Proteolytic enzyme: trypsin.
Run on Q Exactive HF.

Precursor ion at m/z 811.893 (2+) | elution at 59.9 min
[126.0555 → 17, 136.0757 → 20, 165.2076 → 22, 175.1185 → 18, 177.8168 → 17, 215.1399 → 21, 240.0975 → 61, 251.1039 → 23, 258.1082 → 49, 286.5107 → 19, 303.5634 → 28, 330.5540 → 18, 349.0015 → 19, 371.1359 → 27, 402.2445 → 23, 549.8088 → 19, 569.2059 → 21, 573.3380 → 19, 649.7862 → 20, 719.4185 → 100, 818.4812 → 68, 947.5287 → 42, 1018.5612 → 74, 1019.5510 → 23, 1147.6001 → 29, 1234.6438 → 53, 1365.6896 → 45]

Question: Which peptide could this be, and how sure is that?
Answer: EQMSEAEVGLFVQR (confidence 0.99)

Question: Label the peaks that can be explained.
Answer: y1 +R = 175.1185 | y3 +VQ = 402.2445 | y6 +GLF = 719.4185 | y7 +V = 818.4812 | y8 +E = 947.5287 | y9 +A = 1018.5612 | y10 +E = 1147.6001 | y11 +S = 1234.6438 | y12 +M = 1365.6896 | b2 +EQ = 258.1082 | b2-18 = 240.0975 | b3-18 = 371.1359

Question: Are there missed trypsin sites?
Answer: No site was missed.

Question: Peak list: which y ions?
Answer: y1, y3, y6, y7, y8, y9, y10, y11 and y12.

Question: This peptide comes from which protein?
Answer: Enoyl-CoA hydratase domain-containing protein 2, mitochondrial (ECHDC2, Q2TBT3), residues 104 to 117.